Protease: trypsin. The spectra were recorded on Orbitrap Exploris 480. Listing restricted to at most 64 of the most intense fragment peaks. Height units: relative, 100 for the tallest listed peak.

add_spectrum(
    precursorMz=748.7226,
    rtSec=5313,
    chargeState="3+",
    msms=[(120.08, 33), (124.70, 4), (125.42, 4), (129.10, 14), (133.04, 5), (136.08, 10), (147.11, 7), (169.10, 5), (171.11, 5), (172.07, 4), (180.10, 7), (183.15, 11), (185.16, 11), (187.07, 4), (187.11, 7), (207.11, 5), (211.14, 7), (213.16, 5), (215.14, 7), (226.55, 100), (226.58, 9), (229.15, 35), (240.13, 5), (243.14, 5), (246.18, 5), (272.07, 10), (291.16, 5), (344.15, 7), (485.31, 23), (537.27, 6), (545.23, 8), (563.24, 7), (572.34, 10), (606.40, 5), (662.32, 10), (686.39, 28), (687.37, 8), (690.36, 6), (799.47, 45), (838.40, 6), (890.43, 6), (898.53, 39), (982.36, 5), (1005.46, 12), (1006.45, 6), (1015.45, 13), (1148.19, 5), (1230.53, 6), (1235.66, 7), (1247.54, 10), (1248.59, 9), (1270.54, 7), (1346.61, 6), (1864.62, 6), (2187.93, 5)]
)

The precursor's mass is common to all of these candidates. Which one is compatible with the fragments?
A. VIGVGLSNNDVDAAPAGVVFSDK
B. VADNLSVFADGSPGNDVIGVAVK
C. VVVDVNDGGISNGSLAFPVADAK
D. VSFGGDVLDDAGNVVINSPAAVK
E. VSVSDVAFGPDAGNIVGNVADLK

The answer is D, VSFGGDVLDDAGNVVINSPAAVK.

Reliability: 99%
Interpreted peaks: Imm-F 120.08; y1-H2O 129.10; y1 147.11; b2-H2O 169.10; int. AV 171.11; int. GN 172.07; int. VL-CO 185.16; int. DA 187.07; b2 187.11; int. VL 213.16; y2-NH3 229.15; int. PAA 240.13; y2 246.18; int. LDD 344.15; y5 485.31; b6-H2O 545.23; b6 563.24; y6 572.34; b7 662.32; y7 686.39; y8 799.47; b9 890.43; y9 898.53; b10 1005.46; b13-NH3 1230.53; b13 1247.54; b14 1346.61